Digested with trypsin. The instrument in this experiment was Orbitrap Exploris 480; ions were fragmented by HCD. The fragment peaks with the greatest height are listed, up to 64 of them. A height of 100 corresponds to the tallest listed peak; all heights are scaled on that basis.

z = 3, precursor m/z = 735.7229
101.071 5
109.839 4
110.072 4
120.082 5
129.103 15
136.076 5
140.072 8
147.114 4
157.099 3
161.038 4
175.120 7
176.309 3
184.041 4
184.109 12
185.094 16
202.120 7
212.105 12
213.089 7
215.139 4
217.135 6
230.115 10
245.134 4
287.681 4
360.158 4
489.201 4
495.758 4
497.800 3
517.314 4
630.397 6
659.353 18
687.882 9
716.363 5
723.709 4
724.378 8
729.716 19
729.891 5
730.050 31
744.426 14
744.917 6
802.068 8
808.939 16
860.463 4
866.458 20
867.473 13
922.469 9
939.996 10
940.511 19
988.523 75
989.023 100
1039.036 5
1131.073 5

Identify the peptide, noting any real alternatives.
QTPFDEIWRSSEVLQTLR
Estimated probability: 99%

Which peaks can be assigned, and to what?
989.023 = y16^2+ iso1 | 988.523 = y16^2+ | 730.050 = p-17^3+ | 866.458 = y14^2+ | 729.716 = p-18^3+ | 659.353 = y16^3+ | 808.939 = y13^2+ | 744.426 = y12^2+ | 212.105 = b2-18 | 230.115 = b2 | 939.996 = y15^2+ | 687.882 = y11^2+ | 213.089 = b2-17 | 202.120 = a2 | 175.120 = y1 | 630.397 = y5 | 120.082 = immonium F | 1039.036 = y17^2+ | 101.071 = a1 | 517.314 = y4 | 360.158 = internal PFD | 489.201 = internal PFDE | 215.139 = internal TL